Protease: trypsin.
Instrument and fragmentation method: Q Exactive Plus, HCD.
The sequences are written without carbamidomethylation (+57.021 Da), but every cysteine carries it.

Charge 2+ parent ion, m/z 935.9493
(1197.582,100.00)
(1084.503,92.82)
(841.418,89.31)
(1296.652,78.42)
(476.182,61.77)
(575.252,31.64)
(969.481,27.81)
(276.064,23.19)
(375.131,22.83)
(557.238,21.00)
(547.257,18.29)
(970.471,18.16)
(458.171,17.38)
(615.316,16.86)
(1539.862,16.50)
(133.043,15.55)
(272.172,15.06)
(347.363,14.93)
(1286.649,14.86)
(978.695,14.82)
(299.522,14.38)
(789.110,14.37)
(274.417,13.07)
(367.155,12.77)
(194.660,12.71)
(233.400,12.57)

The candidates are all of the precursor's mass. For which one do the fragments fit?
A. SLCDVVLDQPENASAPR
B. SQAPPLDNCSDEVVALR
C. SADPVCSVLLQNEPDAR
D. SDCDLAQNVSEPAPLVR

A
Compare the matched b and y ions: 9 for A, 0 for B, 0 for C and 0 for D.

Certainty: 99%
Fragment assignments: y11 (1197.582) | y10 (1084.503) | y8 (841.418) | y12 (1296.652) | b4 (476.182) | b5 (575.252) | y9 (969.481) | internal CD (276.064) | internal CDV (375.131) | b5-H2O (557.238) | a5 (547.257) | b4-H2O (458.171) | y6 (615.316) | Imm-C(cam) (133.043) | y2 (272.172)